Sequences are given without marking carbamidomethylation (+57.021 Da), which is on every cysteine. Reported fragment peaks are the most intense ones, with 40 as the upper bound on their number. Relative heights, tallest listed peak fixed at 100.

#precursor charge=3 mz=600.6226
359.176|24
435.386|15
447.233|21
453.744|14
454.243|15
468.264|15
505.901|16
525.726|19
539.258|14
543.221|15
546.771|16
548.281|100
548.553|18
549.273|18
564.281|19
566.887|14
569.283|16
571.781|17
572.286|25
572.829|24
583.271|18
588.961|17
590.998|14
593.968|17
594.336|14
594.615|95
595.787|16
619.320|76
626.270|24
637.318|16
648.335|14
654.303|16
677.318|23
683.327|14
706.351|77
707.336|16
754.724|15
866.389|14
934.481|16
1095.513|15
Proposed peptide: LGQLHGGPSSCSATGTNR
Estimated confidence: 90%
Could also be: none in contention
Formula: C71H118N26O27S | Calculated mass: 1798.8380 Da | Mass error: +4.4 ppm | Backbone bonds with an ion: 6 of 17 | Observed mass: 1798.846 Da
Fragment ions:
359.176|24 "unassigned"
435.386|15 "unassigned"
447.233|21 "y4"
453.744|14 "unassigned"
454.243|15 "unassigned"
468.264|15 "unassigned"
505.901|16 "unassigned"
525.726|19 "unassigned"
539.258|14 "unassigned"
543.221|15 "unassigned"
546.771|16 "unassigned"
548.281|100 "y5"
548.553|18 "unassigned"
549.273|18 "unassigned"
564.281|19 "unassigned"
566.887|14 "unassigned"
569.283|16 "unassigned"
571.781|17 "unassigned"
572.286|25 "unassigned"
572.829|24 "unassigned"
583.271|18 "unassigned"
588.961|17 "unassigned"
590.998|14 "unassigned"
593.968|17 "unassigned"
594.336|14 "unassigned"
594.615|95 "precursor-H2O³⁺"
595.787|16 "unassigned"
619.320|76 "y6"
626.270|24 "y13²⁺"
637.318|16 "unassigned"
648.335|14 "unassigned"
654.303|16 "unassigned"
677.318|23 "b14²⁺"
683.327|14 "unassigned"
706.351|77 "y7"
707.336|16 "unassigned"
754.724|15 "unassigned"
866.389|14 "y8"
934.481|16 "b10"
1095.513|15 "unassigned"

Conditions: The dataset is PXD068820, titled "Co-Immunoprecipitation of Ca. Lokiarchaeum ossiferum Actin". The analysed material came from Candidatus Lokiarchaeum ossiferum. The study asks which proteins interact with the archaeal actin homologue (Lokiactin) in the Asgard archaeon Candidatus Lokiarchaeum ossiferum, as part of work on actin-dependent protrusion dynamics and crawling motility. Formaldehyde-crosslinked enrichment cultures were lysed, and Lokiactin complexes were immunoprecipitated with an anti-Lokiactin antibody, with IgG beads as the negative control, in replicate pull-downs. Sample details: material: formaldehyde-crosslinked cell lysate; treatment: anti-Lokiactin antibody pull-down; extract: immunoprecipitation, on-bead digest. The enzyme used for digestion was trypsin. Instrument | timsTOF HT.